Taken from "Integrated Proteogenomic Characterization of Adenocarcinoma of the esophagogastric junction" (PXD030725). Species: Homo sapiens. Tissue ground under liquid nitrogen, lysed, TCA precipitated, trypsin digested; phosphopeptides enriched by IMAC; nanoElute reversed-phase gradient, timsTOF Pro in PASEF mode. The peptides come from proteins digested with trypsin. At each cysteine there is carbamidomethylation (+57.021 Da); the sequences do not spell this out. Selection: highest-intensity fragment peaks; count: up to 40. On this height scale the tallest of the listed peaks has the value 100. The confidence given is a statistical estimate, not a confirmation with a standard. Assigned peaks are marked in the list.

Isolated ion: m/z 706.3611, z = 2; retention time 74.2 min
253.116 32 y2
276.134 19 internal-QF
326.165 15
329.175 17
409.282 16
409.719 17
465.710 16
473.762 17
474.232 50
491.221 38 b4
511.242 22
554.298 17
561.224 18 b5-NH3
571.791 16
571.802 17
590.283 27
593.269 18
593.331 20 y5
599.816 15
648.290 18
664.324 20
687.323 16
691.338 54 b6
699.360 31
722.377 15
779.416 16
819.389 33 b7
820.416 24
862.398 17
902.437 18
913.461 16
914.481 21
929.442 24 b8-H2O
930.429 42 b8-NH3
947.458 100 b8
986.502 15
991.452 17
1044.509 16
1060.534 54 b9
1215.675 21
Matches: {"TQFNSLQQLVAY": "99%"}
Chemical formula: C64H98N16O20
Error: -4.7 ppm
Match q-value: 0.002
Taxon: Homo sapiens
Specificity: one end was not made by the enzyme